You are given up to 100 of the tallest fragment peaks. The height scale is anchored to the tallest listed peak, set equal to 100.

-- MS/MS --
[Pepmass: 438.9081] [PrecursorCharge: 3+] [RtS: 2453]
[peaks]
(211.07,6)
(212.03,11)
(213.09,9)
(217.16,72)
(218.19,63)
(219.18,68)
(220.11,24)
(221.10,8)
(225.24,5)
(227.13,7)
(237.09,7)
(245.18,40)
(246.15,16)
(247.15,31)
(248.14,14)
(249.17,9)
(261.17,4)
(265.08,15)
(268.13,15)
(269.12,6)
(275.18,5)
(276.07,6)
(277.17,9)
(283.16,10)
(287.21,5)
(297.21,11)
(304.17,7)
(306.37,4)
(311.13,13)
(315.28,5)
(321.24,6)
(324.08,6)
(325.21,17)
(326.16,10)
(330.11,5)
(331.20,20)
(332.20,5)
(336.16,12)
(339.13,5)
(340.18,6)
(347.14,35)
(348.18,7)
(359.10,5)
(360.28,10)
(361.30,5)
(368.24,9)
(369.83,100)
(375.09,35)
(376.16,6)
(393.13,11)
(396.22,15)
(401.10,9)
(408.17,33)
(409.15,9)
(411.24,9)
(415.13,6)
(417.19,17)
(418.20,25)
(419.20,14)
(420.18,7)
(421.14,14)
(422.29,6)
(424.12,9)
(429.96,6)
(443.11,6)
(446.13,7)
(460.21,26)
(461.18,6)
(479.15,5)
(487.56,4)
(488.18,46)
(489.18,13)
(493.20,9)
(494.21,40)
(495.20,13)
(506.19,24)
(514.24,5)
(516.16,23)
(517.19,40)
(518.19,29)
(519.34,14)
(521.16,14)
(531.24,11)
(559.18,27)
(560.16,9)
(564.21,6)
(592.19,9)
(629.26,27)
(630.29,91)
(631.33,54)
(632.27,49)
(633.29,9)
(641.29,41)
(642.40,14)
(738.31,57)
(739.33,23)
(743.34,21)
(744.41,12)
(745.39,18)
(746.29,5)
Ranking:
- YGTALAPFYLAK (confident, 99%)
Chemical formula: C65H95N13O16 | Calculated mass: 1313.7020 Da | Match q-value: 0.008 | Protein match: Methylthioribose-1-phosphate isomerase (mtnA, O31662) | Residues: 170-181 | Neutral mass: 1313.702 Da
Explained peaks: {"331.20": "y3", "494.21": "y4", "641.29": "y5", "738.31": "y6", "369.83": "y6^2+", "393.13": "b4", "506.19": "b5", "411.24": "b8^2+", "375.09": "b4-18", "376.16": "b4-18 isotope", "495.20": "y4 isotope", "642.40": "y5 isotope", "739.33": "y6 isotope"}

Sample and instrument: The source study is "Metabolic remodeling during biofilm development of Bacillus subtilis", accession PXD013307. The sample originates from Bacillus subtilis subsp. subtilis NCIB 3610 = ATCC 6051 = DSM 10. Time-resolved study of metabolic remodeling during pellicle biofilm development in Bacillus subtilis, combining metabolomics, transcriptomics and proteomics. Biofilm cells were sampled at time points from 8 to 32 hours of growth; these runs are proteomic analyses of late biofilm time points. Protease: trypsin. Fragmentation = HCD. Expect fragment mass errors of up to 0.5 m/z.